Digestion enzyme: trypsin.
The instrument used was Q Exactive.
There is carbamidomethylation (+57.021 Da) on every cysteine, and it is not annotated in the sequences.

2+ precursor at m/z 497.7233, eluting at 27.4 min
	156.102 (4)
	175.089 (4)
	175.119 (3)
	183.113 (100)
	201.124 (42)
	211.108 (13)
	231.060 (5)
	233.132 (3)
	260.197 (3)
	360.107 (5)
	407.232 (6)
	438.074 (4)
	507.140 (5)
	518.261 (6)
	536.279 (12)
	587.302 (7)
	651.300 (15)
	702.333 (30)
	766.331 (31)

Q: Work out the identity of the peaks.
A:
201.124 a2
766.331 y6
702.333 y6-CH4SO
651.300 y5
211.108 b2-H2O
536.279 y4
587.302 y5-CH4SO
407.232 y3
518.261 y4-H2O
231.060 internal DD
360.107 internal DDE
507.140 internal DDEM(+15.99)
260.197 y2

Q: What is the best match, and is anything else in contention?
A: EVDDEM(+15.99)LK (almost certain)

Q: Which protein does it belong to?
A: Tubulin beta chain (TUB3, B8BRR6, Thalassiosira pseudonana), residues 326 to 333.

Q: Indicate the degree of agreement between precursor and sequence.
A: Theoretical m/z 497.7235; mass error -0.4 ppm.

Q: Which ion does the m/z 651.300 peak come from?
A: m/z 651.300, ion y5, the last 5 residues (DEMLK), charge 1+.

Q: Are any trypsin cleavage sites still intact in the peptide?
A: Missed cleavages: none.